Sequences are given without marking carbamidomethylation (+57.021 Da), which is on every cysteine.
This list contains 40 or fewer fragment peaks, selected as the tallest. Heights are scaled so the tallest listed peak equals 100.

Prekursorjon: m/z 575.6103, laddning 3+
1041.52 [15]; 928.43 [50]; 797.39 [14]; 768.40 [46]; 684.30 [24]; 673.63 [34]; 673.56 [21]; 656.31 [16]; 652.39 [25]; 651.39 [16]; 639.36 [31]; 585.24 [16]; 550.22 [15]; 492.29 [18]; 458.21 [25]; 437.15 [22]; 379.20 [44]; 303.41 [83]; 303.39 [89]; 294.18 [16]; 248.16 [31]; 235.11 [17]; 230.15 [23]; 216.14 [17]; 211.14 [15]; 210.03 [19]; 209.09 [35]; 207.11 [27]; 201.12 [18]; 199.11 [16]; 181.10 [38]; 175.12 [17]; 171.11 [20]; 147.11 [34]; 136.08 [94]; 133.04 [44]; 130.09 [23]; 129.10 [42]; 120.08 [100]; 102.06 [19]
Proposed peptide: EPPTCVLCEFIMTK - confident
Chemical formula: C75H121N17O23S3
Precursor error: +6.2 ppm
Share of listed intensity explained: 57%
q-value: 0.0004
Taxon: Drosophila melanogaster
Observed mass: 1723.809 Da
Residues the ladder does not order: E1-C5
Assignments: y1 +K at 147.11 | y2 +T at 248.16 | y3 +M at 379.20 | y4 +I at 492.29 | y5 +F at 639.36 | y6 +E at 768.40 | y7 +C at 928.43 | y8 +L at 1041.52 | b5 at 585.24 | b6 +V at 684.30 | b7 +L at 797.39 | y1-H2O at 129.10 | y1-NH3 at 130.09 | y2-H2O at 230.15 | y3-H2O^2 at 181.10 | b2-H2O at 209.09 | a1 at 102.06 | a2 at 199.11 | a6 at 656.31 | CEF internal at 437.15 | PTCV internal at 458.21 | F immonium at 120.08 | C(cam) immonium at 133.04

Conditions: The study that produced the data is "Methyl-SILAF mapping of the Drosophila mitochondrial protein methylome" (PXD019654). The sample originates from Drosophila melanogaster. The proteins underwent trypsin digestion. The experiment used HCD for fragmentation.